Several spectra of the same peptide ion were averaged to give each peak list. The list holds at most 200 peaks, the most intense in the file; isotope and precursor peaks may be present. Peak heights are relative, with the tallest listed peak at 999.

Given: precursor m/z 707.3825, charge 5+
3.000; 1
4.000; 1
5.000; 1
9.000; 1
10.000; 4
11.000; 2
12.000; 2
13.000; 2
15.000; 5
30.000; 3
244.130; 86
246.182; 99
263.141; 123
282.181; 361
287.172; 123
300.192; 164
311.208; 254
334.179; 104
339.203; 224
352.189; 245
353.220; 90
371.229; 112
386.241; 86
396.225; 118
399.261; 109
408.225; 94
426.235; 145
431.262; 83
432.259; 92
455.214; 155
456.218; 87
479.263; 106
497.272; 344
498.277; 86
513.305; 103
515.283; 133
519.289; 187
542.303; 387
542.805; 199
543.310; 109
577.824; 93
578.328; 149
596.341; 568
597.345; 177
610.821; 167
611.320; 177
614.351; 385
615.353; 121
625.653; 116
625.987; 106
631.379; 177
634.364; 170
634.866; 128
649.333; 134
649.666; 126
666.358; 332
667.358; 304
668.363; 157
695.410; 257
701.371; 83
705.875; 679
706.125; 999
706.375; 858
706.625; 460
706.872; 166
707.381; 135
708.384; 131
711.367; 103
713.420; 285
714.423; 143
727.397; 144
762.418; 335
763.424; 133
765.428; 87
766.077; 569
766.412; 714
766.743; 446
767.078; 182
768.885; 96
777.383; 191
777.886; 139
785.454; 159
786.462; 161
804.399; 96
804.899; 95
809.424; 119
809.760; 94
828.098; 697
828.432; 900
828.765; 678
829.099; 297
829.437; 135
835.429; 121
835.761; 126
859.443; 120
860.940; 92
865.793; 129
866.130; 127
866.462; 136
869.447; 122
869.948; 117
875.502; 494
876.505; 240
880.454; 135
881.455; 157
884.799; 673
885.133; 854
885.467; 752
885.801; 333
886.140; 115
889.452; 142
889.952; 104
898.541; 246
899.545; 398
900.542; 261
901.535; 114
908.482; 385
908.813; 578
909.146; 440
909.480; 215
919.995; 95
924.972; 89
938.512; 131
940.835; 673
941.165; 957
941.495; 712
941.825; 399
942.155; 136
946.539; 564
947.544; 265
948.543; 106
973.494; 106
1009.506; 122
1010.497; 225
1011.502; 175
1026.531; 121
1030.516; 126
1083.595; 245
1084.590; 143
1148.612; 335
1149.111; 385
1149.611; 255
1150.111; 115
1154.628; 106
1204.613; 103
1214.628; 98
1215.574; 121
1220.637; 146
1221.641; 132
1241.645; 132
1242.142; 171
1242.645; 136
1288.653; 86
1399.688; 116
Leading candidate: VTVVASGVPAGLGEPVFDRLDADIAHALMSINAVK
Conf.: 0.99
Competing matches: none close
Chemical formula: C157H258N42O48S; Calculated mass: 3531.8759 Da; Backbone bonds with an ion: 20 of 34; Organism: Escherichia coli
Fragment matches:
244.130 internal-SGV
246.182 y2+
282.181 b3-H2O+
300.192 b3+
339.203 internal-PAGL
371.229 internal-TVVA
396.225 internal-PAGLG
399.261 b4+
431.262 y4+
542.303 y10++
542.805 y10++ iso1
543.310 y10++ iso2
577.824 y11++
596.341 b7-H2O+
597.345 b7-H2O+ iso1
614.351 b7+
615.353 b7+ iso1
631.379 y6+
634.364 y12++
634.866 y12++ iso1
667.358 y33^5
695.410 b8-H2O+
707.381 prec^5
713.420 b8+
714.423 b8+ iso1
727.397 y14++
762.418 y7+
763.424 y7+ iso1
766.077 y21+++
766.412 y21+++ iso1
766.743 y21+++ iso2
767.078 y21+++ iso3
828.098 y23+++
828.432 y23+++ iso1
828.765 y23+++ iso2
829.099 y23+++ iso3
865.793 y24+++
866.130 y24+++ iso1
866.462 y24+++ iso2
875.502 y8+
876.505 y8+ iso1
884.799 y25+++
885.133 y25+++ iso1
885.467 y25+++ iso2
885.801 y25+++ iso3
908.482 y26+++
908.813 y26+++ iso1
909.146 y26+++ iso2
909.480 y26+++ iso3
940.835 y27+++
941.165 y27+++ iso1
941.495 y27+++ iso2
941.825 y27+++ iso3
946.539 y9+
947.544 y9+ iso1
948.543 y9+ iso2
1083.595 y10+
1084.590 y10+ iso1
1148.612 y21++
1149.111 y21++ iso1
1149.611 y21++ iso2
1150.111 y21++ iso3
1154.628 y11+
1204.613 y22-NH3++
1241.645 y23++
1242.142 y23++ iso1
1242.645 y23++ iso2

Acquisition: The origin of the sample is Escherichia coli. Dissociation method: HCD.